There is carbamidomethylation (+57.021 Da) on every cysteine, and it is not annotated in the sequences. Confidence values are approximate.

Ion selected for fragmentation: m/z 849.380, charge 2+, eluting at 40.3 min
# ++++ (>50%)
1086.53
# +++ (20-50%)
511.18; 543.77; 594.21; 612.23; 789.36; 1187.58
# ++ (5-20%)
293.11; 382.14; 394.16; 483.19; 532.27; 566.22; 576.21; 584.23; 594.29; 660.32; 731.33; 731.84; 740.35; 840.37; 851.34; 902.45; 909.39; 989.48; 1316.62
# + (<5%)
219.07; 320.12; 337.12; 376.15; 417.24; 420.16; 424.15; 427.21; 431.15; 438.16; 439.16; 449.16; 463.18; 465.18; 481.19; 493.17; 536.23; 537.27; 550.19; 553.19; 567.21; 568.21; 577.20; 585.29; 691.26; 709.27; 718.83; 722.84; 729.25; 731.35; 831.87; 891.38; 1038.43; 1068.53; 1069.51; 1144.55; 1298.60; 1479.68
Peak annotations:
b2	219.07
YE internal	293.11
YET-H2O internal	376.15
b3	382.14
YET internal	394.16
y3	417.24
MYE internal	424.15
a4	483.19
b4-H2O	493.17
b4	511.18
y4	532.27
y9++	543.77
a5	584.23
y10-H2O++	585.29
b5-H2O	594.21
y10++	594.29
b5	612.23
y5	660.32
b6-H2O	691.26
y12-H2O++	731.33
y12-H2O++ 13C	731.84
y12++	740.35
y6	789.36
precursor-H2O++	840.37
b8-H2O	891.38
y7	902.45
b8	909.39
y8	989.48
b9	1038.43
y9-NH3	1069.51
y9	1086.53
y10	1187.58
y11-H2O	1298.60
y11	1316.62
y12	1479.68
Possible sequences:
  SMYETPSLEQDLER (99%)
Mods: none
Calculated mass: 1696.7614 Da
Bond coverage: 10 of 13
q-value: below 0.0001
Neutral mass: 1696.745 Da

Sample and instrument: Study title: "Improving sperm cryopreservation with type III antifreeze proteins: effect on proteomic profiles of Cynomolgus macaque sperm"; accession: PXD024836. The sample: organism: Macaca fascicularis; material: sperm. Peptides were generated by digestion with trypsin. Mass spectrometer: timsTOF Pro.